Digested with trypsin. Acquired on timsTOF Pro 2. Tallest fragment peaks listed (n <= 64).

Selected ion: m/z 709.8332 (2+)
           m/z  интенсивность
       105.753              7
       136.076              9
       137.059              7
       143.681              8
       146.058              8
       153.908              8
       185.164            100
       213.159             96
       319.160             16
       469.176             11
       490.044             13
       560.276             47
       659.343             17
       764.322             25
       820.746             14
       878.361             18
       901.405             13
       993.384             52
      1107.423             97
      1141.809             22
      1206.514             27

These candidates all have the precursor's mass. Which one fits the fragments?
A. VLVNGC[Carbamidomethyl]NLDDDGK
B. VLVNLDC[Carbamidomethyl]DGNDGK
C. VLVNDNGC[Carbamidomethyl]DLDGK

C, i.e. VLVNDNGC[Carbamidomethyl]DLDGK.

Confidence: 0.99
Fragment ions: 319.160 is y3, 764.322 is y7, 878.361 is y8, 993.384 is y9, 1107.423 is y10, 1206.514 is y11, 213.159 is b2, 185.164 is a2